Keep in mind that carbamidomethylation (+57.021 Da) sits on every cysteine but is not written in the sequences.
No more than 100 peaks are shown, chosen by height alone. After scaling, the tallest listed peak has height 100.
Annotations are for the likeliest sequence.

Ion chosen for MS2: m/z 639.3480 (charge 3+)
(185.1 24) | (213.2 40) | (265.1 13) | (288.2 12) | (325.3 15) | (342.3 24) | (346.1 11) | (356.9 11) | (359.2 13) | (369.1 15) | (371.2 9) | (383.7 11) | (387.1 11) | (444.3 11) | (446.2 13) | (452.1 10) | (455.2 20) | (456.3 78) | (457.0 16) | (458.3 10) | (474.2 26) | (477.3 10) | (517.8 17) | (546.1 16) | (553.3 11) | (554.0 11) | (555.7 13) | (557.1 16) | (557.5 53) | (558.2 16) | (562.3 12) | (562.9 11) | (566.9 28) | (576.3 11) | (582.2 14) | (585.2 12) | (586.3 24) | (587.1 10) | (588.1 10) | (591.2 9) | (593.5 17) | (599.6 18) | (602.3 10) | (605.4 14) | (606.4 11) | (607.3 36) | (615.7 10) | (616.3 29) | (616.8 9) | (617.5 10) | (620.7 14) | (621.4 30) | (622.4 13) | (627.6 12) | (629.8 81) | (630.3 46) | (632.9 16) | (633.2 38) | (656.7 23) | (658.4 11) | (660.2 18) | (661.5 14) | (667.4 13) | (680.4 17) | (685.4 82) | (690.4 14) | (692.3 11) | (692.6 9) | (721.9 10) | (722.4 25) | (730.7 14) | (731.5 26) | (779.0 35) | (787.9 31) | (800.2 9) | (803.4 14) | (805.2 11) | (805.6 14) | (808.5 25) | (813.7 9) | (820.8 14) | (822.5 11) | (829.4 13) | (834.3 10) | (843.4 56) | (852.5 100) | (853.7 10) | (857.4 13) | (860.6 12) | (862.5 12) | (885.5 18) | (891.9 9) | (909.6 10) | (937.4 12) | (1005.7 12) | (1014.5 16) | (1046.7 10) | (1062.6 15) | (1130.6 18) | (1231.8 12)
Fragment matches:
213.2 → b2
288.2 → y2
342.3 → b3
359.2 → y3
455.2 → b4
456.3 → y4
557.5 → y5
566.9 → b11²⁺
586.3 → b5
607.3 → b12-H2O²⁺
616.3 → b12²⁺
680.4 → b13²⁺
685.4 → y6
779.0 → y15-H2O²⁺ or b15²⁺
787.9 → y15²⁺
852.5 → y16²⁺
1231.8 → b12
First choice: IVELMGHPPASVQTPALR (confidence 0.99)
Chemical formula: C85H142N24O24S | Matched intensity: 33% | Bonds covered: 10 of 17 | Source protein: Importin subunit alpha (AB1Y20_021029, A0AB34JKX6) | Position in protein: 292-309 | Observed mass: 1915.022 Da | Order not shown by the fragments: I1-V2, G6-S11, L17-R18

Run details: The biological source of the sample is Prymnesium parvum. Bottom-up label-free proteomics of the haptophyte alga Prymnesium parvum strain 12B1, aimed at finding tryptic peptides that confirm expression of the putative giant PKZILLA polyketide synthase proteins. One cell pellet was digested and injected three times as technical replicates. Peptides were generated by digestion with trypsin. Mass spectrometer: Orbitrap Fusion. Fragmentation method: CID. Fragments were measured at unit resolution, so match them within 0.5 m/z.